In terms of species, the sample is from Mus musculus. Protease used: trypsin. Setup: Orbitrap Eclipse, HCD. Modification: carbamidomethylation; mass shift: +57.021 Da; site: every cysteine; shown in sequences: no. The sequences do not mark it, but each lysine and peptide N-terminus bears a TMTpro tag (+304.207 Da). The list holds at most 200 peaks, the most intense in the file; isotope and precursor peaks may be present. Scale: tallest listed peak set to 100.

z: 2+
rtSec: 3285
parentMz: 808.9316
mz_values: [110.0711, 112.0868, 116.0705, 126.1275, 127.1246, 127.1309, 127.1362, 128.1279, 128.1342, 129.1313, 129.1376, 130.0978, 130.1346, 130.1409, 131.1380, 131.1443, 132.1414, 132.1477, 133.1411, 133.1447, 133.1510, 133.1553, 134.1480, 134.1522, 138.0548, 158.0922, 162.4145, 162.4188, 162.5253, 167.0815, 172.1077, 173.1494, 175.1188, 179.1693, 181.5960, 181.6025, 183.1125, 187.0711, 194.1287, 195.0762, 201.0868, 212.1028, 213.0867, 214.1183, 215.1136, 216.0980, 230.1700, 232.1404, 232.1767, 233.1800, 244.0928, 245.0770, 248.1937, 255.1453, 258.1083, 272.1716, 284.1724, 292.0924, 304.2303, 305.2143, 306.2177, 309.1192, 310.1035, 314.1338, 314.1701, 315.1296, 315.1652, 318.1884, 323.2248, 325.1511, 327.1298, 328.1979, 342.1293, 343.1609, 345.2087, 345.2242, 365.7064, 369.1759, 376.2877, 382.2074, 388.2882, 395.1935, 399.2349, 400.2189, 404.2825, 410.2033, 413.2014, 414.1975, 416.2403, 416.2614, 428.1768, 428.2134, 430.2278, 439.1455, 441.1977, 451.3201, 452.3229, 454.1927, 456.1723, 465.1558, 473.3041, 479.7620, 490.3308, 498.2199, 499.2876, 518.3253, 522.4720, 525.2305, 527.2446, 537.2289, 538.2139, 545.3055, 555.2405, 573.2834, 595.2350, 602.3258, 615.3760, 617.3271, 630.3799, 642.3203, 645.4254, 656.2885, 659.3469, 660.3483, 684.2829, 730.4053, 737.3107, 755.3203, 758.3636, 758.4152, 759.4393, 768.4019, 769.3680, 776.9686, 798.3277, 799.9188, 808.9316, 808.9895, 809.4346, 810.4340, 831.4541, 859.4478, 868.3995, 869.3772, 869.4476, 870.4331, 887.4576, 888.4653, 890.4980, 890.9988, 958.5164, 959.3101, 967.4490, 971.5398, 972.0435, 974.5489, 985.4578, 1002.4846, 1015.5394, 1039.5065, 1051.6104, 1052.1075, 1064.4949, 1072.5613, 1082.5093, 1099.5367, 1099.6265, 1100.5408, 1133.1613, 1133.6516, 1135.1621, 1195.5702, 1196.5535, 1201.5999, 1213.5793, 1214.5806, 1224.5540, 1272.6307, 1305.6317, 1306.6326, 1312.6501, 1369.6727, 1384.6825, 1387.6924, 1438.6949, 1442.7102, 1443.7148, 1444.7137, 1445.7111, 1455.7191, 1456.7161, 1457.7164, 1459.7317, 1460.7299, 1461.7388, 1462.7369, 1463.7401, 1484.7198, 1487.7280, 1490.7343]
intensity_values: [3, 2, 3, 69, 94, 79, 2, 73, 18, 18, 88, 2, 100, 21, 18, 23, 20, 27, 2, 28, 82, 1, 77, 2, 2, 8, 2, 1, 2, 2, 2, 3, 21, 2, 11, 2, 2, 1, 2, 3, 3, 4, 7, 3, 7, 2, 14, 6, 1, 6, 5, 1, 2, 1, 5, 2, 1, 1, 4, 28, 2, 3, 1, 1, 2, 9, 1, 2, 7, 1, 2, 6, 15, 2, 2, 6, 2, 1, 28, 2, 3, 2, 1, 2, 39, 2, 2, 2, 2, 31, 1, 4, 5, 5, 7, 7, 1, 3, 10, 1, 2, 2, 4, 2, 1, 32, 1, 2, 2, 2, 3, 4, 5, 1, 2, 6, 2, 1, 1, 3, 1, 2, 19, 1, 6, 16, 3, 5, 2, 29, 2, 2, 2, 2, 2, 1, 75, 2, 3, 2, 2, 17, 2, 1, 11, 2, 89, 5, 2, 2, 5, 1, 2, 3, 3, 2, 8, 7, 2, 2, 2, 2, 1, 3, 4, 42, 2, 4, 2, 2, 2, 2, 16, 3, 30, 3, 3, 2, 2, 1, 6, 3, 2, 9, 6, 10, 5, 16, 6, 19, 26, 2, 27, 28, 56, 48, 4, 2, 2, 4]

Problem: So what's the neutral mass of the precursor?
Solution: 1615.849 Da, i.e. (m/z − 1.00728) × 2.

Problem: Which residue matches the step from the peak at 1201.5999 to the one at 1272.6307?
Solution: The observed gap, 71.0308, agrees with the residue mass of alanine (A), 71.0371.

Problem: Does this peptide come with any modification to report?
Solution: No.

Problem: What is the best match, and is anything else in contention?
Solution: VNPDEVGGEALGR 0.99

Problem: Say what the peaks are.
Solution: 175.1188 (y1 +R); 232.1404 (y2 +G); 345.2242 (y3 +L); 416.2614 (y4 +A); 545.3055 (y5 +E); 602.3258 (y6 +G); 659.3469 (y7 +G); 758.4152 (y8 +V); 887.4576 (y9 +E); 1002.4846 (y10 +D); 1099.5367 (y11 +P); 1213.5793 (y12 +N); 404.2825 (b1 +V); 518.3253 (b2 +N); 615.3760 (b3 +P); 730.4053 (b4 +D); 859.4478 (b5 +E); 958.5164 (b6 +V); 1015.5394 (b7 +G); 1072.5613 (b8 +G); 1201.5999 (b9 +E); 1272.6307 (b10 +A); 158.0922 (y1-NH3); 215.1136 (y2-NH3); 328.1979 (y3-NH3); 399.2349 (y4-NH3); 642.3203 (y7-NH3); 869.4476 (y9-H2O); 870.4331 (y9-NH3); 985.4578 (y10-NH3); 1082.5093 (y11-NH3); 1195.5702 (y12-H2O); 1196.5535 (y12-NH3); 376.2877 (a1); 490.3308 (a2); 831.4541 (a5); 799.9188 (precursor-H2O²⁺); 808.9316 (precursor²⁺); 187.0711 (int(GE)); 201.0868 (int(EA)); 212.1028 (int(NP)); 213.0867 (int(PD)); 214.1183 (int(VGG)); 244.0928 (int(GGE)); 245.0770 (int(DE)); 258.1083 (int(GEA)); 314.1701 (int(EAL)); 315.1296 (int(GGEA)); 327.1298 (int(NPD)); 342.1293 (int(PDE)); 343.1609 (int(EVGG)); 441.1977 (int(PDEV)); 456.1723 (int(NPDE)); 498.2199 (int(PDEVG)); 555.2405 (int(PDEVGG)); 112.0868 (R-NH3 immonium); 305.2143 (intact tag); 126.1275 (reporter); 127.1246 (reporter); 127.1309 (reporter); 127.1362 (reporter); 128.1279 (reporter); 128.1342 (reporter); 129.1313 (reporter); 129.1376 (reporter); 130.1346 (reporter); 130.1409 (reporter); 131.1380 (reporter); 131.1443 (reporter); 132.1414 (reporter); 132.1477 (reporter); 133.1411 (reporter); 133.1447 (reporter); 133.1510 (reporter); 133.1553 (reporter); 134.1480 (reporter); 134.1522 (reporter); 306.2177 (intact tag isotope); 660.3483 (y7 isotope); 809.4346 (precursor²⁺ isotope); 888.4653 (y9 isotope); 1100.5408 (y11 isotope); 1214.5806 (y12 isotope)

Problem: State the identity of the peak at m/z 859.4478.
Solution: m/z 859.4478, ion b5, the first 5 residues (VNPDE), charge 1+.

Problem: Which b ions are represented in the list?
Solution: b1, b2, b3, b4, b5, b6, b7, b8, b9 and b10.

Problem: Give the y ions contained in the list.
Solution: y1, y2, y3, y4, y5, y6, y7, y8, y9, y10, y11 and y12.